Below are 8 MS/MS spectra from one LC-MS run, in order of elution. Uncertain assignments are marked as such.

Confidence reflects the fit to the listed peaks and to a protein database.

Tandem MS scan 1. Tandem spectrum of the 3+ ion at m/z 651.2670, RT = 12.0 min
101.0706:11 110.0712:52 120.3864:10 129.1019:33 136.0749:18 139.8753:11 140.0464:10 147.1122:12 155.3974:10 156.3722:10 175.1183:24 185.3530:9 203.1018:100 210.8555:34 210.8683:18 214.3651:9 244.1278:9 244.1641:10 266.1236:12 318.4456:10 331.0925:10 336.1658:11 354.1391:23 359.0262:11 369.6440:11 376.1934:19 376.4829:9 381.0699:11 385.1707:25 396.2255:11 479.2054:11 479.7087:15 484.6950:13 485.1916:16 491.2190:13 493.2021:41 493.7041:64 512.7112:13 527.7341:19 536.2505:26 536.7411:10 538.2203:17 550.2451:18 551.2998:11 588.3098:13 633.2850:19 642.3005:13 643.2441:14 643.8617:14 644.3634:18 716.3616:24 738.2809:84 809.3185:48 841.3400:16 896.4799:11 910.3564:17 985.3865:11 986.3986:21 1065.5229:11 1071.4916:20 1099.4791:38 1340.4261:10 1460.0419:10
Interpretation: TPHMTSADNSTASC[Carbamidomethyl]DNSR
Chance of being right: 0.90
Error: -0.2 ppm; Residues the ladder does not order: T1-H3, M4-D8, N9-S10, S13-C14, N16-S17
Marked peaks:
* 175.1183 = y1 +R
* 376.1934 = y3 +NS
* 491.2190 = y4 +D
* 738.2809 = y6 +SC[Carbamidomethyl]
* 369.6440 = y6^2+
* 809.3185 = y7 +A
* 910.3564 = y8 +T
* 336.1658 = b3 +TPH
* 841.3400 = b8
* 550.2451 = b5-H2O
* 512.7112 = b10-H2O^2+
* 110.0712 = immonium H

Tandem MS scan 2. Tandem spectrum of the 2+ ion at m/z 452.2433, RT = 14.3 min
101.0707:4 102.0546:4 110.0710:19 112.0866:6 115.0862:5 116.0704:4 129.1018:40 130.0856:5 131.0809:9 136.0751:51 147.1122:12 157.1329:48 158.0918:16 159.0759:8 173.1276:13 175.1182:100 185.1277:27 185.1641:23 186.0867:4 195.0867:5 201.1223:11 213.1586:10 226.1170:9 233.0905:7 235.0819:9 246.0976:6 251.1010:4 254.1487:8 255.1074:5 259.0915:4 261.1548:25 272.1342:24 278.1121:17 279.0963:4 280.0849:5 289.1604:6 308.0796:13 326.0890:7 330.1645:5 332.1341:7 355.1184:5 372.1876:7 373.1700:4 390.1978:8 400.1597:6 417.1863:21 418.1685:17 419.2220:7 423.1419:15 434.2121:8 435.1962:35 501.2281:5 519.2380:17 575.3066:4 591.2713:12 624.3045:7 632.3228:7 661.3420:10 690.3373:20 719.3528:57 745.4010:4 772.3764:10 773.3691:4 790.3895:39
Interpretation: IASLEENK
Chance of being right: 0.99
Error: +1.3 ppm; Residues the ladder does not order: none
Marked peaks:
* 147.1122 = y1 +K
* 261.1548 = y2 +N
* 390.1978 = y3 +E
* 519.2380 = y4 +E
* 632.3228 = y5 +L
* 719.3528 = y6 +S
* 790.3895 = y7 +A
* 185.1277 = b2 +IA
* 129.1018 = y1-H2O
* 130.0856 = y1-NH3
* 372.1876 = y3-H2O
* 373.1700 = y3-NH3
* 501.2281 = y4-H2O
* 772.3764 = y7-H2O
* 773.3691 = y7-NH3
* 254.1487 = b3-H2O
* 157.1329 = a2
* 330.1645 = SLE internal
* 102.0546 = immonium E

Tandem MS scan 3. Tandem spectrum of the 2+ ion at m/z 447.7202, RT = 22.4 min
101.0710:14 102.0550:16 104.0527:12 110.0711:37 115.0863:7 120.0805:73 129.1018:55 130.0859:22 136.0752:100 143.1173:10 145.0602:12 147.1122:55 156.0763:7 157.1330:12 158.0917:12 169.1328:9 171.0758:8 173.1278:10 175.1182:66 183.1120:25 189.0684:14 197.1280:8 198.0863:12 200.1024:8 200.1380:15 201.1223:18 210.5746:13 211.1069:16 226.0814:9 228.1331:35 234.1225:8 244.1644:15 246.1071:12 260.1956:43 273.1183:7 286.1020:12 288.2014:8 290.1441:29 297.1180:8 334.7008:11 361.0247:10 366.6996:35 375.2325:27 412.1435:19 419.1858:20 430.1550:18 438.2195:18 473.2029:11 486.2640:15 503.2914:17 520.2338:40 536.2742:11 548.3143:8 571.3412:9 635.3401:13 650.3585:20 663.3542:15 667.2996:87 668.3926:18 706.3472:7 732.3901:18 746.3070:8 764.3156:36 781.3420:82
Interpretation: INFTEDR
Chance of being right: 0.95
Error: +1.7 ppm; Residues the ladder does not order: none
Marked peaks:
* 175.1182 = y1 +R
* 290.1441 = y2 +D
* 419.1858 = y3 +E
* 520.2338 = y4 +T
* 667.2996 = y5 +F
* 781.3420 = y6 +N
* 228.1331 = b2 +IN
* 158.0917 = y1-NH3
* 273.1183 = y2-NH3
* 764.3156 = y6-NH3
* 211.1069 = b2-NH3
* 200.1380 = a2
* 102.0550 = immonium E
* 120.0805 = immonium F

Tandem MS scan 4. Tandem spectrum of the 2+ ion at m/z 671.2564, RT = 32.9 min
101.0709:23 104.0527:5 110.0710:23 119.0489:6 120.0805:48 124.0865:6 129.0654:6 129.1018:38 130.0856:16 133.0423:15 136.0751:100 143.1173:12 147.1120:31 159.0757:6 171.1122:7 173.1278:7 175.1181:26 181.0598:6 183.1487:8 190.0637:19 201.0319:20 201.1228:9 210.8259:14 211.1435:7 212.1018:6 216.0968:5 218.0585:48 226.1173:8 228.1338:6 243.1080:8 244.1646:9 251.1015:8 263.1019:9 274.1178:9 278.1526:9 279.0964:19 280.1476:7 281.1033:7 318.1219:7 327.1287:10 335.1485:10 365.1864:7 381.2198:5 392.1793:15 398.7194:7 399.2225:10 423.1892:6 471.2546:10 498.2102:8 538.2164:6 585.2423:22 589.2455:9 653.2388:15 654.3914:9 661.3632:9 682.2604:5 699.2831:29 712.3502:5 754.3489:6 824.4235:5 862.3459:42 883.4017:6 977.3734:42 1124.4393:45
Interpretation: GC[Carbamidomethyl]FDYNSYC[Carbamidomethyl]R
Chance of being right: 0.99
Error: +5.1 ppm; Residues the ladder does not order: G1-C2
Marked peaks:
* 175.1181 = y1 +R
* 335.1485 = y2 +C[Carbamidomethyl]
* 498.2102 = y3 +Y
* 585.2423 = y4 +S
* 699.2831 = y5 +N
* 862.3459 = y6 +Y
* 977.3734 = y7 +D
* 1124.4393 = y8 +F
* 218.0585 = b2 +GC[Carbamidomethyl]
* 318.1219 = y2-NH3
* 682.2604 = y5-NH3
* 190.0637 = a2
* 251.1015 = SY internal
* 263.1019 = FD internal
* 279.0964 = DY internal
* 120.0805 = immonium F
* 133.0423 = immonium C(cam)
* 136.0751 = immonium Y

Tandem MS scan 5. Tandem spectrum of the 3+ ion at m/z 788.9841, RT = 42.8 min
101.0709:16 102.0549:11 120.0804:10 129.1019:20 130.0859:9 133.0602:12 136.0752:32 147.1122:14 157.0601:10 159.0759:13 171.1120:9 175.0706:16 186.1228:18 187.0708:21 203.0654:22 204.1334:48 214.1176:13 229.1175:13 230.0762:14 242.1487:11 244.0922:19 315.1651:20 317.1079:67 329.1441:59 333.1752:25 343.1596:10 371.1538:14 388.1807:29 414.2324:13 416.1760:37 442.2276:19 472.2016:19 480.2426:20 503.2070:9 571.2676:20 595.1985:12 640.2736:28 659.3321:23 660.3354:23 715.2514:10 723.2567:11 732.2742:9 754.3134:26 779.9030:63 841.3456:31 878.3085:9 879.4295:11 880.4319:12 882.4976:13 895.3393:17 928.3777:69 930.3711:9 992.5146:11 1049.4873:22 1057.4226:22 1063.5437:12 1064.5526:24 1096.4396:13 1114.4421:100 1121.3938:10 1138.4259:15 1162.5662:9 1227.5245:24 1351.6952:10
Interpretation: no peptide assigned

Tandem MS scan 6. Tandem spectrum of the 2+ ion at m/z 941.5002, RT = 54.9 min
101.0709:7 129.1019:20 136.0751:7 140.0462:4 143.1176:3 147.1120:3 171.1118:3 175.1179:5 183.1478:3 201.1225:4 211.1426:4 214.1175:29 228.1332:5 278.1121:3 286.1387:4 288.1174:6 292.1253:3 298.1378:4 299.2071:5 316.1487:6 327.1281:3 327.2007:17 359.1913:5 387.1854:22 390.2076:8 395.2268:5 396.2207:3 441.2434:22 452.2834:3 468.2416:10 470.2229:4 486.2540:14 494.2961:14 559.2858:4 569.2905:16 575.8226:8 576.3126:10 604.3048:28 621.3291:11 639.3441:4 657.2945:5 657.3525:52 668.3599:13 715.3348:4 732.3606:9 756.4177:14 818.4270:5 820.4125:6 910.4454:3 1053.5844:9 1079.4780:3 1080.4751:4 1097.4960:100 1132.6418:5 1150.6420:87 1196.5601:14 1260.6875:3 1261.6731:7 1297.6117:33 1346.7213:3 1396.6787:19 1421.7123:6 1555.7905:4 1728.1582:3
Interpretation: unknown
Seems to contain ions of: VTDAVVTVPAYFNDSQR (2+, m/z 941.47): y1 175.1179, b2 201.1225, b3 316.1487, b4 387.1854, y3 390.2076, b5 486.2540, y9 1097.4960, y11 1297.6117, y12 1396.6787

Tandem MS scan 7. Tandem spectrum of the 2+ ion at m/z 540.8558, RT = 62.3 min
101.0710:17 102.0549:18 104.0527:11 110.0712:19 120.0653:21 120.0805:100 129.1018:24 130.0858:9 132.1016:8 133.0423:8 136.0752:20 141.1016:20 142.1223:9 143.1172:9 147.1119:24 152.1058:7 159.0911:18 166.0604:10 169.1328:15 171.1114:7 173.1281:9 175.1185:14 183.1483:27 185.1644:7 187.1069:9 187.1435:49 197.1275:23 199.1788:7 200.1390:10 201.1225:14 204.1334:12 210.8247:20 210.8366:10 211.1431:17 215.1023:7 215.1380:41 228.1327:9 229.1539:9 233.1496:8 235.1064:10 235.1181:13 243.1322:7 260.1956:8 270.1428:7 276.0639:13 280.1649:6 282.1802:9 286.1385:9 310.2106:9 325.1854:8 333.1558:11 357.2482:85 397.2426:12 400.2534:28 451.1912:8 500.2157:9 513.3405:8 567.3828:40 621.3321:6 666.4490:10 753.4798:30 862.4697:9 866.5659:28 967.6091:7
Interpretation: LTLSVPIPLK
Chance of being right: 0.99
Error: +1.5 ppm; Residues the ladder does not order: P6-I7
Marked peaks:
* 147.1119 = y1 +K
* 260.1956 = y2 +L
* 357.2482 = y3 +P
* 567.3828 = y5 +PI
* 666.4490 = y6 +V
* 753.4798 = y7 +S
* 866.5659 = y8 +L
* 967.6091 = y9 +T
* 215.1380 = b2 +LT
* 129.1018 = y1-H2O
* 130.0858 = y1-NH3
* 197.1275 = b2-H2O
* 310.2106 = b3-H2O
* 397.2426 = b4-H2O
* 187.1435 = a2

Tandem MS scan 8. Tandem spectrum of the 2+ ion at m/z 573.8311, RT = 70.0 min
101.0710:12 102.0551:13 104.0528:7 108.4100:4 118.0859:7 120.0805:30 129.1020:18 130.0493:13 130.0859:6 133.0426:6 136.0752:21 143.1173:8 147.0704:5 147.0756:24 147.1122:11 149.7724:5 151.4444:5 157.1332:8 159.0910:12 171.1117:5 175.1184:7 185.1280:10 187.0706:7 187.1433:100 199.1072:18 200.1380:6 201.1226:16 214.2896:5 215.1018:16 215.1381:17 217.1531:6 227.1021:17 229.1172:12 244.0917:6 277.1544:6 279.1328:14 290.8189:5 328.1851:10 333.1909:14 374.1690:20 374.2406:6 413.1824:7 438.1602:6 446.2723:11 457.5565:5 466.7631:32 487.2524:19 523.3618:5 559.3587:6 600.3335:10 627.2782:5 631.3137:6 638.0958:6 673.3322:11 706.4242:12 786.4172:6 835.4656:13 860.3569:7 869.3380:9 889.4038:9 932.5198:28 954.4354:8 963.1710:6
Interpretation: TIPEFLLWK
Chance of being right: 0.99
Error: -0.7 ppm; Residues the ladder does not order: T1-I2
Marked peaks:
* 147.1122 = y1 +K
* 333.1909 = y2 +W
* 446.2723 = y3 +L
* 559.3587 = y4 +L
* 706.4242 = y5 +F
* 835.4656 = y6 +E
* 932.5198 = y7 +P
* 466.7631 = y7^2+
* 215.1381 = b2 +TI
* 129.1020 = y1-H2O
* 130.0859 = y1-NH3
* 187.1433 = a2
* 374.1690 = PEF internal
* 374.2406 = FLL internal
* 487.2524 = IPEF internal
* 600.3335 = PEFLL internal
* 786.4172 = PEFLLW internal
* 102.0551 = immonium E
* 120.0805 = immonium F
* 159.0910 = immonium W

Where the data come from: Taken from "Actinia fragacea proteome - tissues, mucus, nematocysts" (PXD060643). Sample from Actinia fragacea. Sample conditions: extract: SDT buffer protein extract, trypsin digest. Proteolysis was carried out with trypsin. The mass spectrometer was Q Exactive HF.